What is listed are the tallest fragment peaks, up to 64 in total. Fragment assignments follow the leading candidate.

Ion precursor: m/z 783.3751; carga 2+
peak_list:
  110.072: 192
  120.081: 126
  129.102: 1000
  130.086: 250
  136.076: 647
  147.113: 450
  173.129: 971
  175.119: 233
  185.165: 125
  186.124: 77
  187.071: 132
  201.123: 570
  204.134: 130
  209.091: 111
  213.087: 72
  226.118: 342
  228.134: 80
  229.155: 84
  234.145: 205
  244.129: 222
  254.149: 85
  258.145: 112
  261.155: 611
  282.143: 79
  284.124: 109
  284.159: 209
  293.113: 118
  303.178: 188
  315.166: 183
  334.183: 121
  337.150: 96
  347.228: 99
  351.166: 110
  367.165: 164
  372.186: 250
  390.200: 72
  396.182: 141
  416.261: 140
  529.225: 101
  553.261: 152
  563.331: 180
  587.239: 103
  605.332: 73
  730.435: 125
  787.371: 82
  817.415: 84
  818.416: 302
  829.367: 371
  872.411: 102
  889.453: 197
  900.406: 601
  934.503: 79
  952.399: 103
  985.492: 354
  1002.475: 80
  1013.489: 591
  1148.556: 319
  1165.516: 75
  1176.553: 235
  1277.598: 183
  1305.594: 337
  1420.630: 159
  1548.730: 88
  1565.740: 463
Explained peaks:
120.081	immonium F
129.102	y1-18
130.086	y1-17
147.113	y1
173.129	a2
201.123	b2
244.129	y2-17
261.155	y2
284.159	b3-18
315.166	int(TVN)
952.399	y8
1165.516	y10
1277.598	a12
1305.594	b12
1565.740	precursor
Peptide call: TVTVNVNEDEFGNK
Confidence: highly likely, 90%
Modifications: none | Molecular formula: C66H104N18O26 | Monoisotopic mass: 1564.7369 Da | Precursor error: -0.8 ppm | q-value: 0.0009 | Observed mass: 1564.736 Da | Order not shown by the fragments: T1-V2, T3-V4, N5-V6, N7-G12

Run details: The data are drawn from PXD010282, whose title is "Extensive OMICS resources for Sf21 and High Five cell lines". Species in the dataset: Spodoptera frugiperda and Trichoplusia ni. Conditions of this sample: strain: Sf21; material: cells; extract: tryptic peptides, high pH reversed-phase prefractionated; method: MaxQuant Andromeda peak list, HCD FTMS. enzyme=trypsin. The software merged each recognised isotope cluster into one peak at charge 1.